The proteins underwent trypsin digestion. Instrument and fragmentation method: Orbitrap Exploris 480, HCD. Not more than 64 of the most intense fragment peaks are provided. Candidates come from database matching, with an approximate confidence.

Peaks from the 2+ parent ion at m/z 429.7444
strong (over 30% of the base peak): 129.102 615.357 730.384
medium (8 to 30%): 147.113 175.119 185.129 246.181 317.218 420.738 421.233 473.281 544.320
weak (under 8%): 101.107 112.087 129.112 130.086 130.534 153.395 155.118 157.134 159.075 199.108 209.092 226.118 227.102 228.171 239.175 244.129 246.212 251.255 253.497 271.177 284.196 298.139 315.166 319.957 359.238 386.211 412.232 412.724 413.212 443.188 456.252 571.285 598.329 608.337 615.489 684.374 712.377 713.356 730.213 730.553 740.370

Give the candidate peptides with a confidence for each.
KDAANALR
Probability correct: 99%

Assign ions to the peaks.
| m/z | ion |
|---|---|
| 730.38 | y(7) |
| 615.36 | y(6) |
| 421.23 | p-NH3 2+ |
| 420.74 | p-H2O 2+ |
| 185.13 | internal AL |
| 544.32 | y(5) |
| 175.12 | y(1) |
| 473.28 | y(4) |
| 227.10 | b(2)-NH3 |
| 244.13 | b(2) |
| 226.12 | b(2)-H2O |
| 101.11 | a(1) |
| 713.36 | y(7)-NH3 |
| 712.38 | y(7)-H2O |
| 359.24 | y(3) |
| 315.17 | b(3) |
| 157.13 | internal AL-CO |
| 298.14 | b(3)-NH3 |
| 456.25 | y(4)-NH3 |
| 598.33 | y(6)-NH3 |
| 271.18 | y(2)-NH3 |
| 684.37 | b(7) |
| 571.29 | b(6) |
| 112.09 | Imm-R-NH3 |
| 129.11 | Imm-R |